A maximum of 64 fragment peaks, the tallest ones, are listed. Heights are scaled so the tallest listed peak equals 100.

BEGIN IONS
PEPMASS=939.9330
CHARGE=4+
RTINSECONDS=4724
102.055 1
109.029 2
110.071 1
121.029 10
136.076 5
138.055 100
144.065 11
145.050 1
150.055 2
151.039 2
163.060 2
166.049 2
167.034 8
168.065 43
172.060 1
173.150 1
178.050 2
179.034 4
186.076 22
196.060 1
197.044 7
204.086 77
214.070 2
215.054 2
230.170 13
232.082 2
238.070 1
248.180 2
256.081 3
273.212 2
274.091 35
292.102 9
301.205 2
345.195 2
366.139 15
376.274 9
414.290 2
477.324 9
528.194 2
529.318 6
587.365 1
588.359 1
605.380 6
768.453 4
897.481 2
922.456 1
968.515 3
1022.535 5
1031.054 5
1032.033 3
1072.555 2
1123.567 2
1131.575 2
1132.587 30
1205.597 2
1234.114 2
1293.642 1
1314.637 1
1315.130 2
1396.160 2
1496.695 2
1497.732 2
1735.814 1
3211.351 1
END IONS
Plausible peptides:
1. (+229.16)-ALDNSSLYAEYQTK(+229.16), glycosylated (about 1696 Da of glycan, composition uncertain)	90%
Observed mass: 3755.703 Da
Marked peaks: imm(E) 102.055; imm(Y) 136.076; HexNAc fragment oxonium 138.055; HexNAc fragment oxonium 144.065; HexNAc-2H2O oxonium 168.065; HexNAc-H2O oxonium 186.076; HexNAc oxonium 204.086; tag ion 230.170; a1 273.212; b1 301.205; HexHexNAc oxonium 366.139; y1 376.274; b2 414.290; y2 477.324; Hex2HexNAc oxonium 528.194; b3 529.318; y3-H2O 587.365; y3-NH3 588.359; y3 605.380; y4 768.453; y5 897.481; y6 968.515; Y0²⁺ 1031.054; y7 1131.575; Y1²⁺ 1132.587; Y1+Fuc²⁺ 1205.597; Y2²⁺ 1234.114; b10 1293.642; Y3²⁺ 1315.130; Y4²⁺ 1396.160

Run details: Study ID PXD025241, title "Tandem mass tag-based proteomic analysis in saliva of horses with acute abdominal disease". The sample was prepared from Equus caballus. The study asks how the salivary proteome of horses changes with acute abdominal disease, to find possible biomarkers. Saliva from diseased horses and healthy horses was labelled with TMT 6-plex and run in multiplexed sets, each containing a pooled internal standard. Experimental condition: material: saliva; mixed conditions: acute abdominal disease and healthy horses with pooled internal standard. The enzyme used for digestion was trypsin. Tandem mass spectra were obtained on Q Exactive Plus.